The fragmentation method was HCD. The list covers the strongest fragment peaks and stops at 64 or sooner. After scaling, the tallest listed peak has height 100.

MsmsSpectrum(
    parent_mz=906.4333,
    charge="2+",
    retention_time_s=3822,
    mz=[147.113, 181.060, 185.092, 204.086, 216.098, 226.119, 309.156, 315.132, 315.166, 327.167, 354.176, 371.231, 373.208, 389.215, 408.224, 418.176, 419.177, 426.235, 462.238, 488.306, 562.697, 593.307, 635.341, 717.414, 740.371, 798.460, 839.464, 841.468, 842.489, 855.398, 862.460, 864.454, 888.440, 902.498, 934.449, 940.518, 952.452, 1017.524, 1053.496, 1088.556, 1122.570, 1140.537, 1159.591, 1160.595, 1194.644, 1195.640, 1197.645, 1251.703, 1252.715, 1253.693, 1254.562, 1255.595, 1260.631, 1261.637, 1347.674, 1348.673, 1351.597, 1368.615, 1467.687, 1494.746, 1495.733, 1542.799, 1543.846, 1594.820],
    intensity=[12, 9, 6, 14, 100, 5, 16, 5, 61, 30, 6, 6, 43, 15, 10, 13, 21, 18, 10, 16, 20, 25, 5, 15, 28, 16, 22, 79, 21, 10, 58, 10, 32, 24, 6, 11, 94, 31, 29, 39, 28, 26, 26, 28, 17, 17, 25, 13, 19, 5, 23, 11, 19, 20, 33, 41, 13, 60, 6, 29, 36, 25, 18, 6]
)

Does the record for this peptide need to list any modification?
No reportable modification.

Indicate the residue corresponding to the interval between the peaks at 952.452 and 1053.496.
The two peaks differ by 101.044; this matches threonine (T), residue mass 101.048.

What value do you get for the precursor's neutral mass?
1810.852 Da, where the mass equals 2 times (m/z − 1.00728).

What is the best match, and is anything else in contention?
AATTVNNSTPDFGFGGQK
Confidence in the match: 0.99
Alternatives: none

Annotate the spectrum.
147.113: y1; 389.215: y4; 593.307: y6; 740.371: y7; 855.398: y8; 952.452: y9; 1053.496: y10; 1140.537: y11; 1254.562: y12; 1368.615: y13; 1467.687: y14; 315.166: y3-NH3; 934.449: y9-H2O; 1351.597: y13-NH3; 226.119: b3-H2O; 327.167: b4-H2O; 426.235: b5-H2O; 373.208: internal-ATTV

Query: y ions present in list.
y1, y4, y6, y7, y8, y9, y10, y11, y12, y13 and y14.

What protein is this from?
Far upstream element-binding protein 2 (KHSRP, Q92945), residues 92 to 109.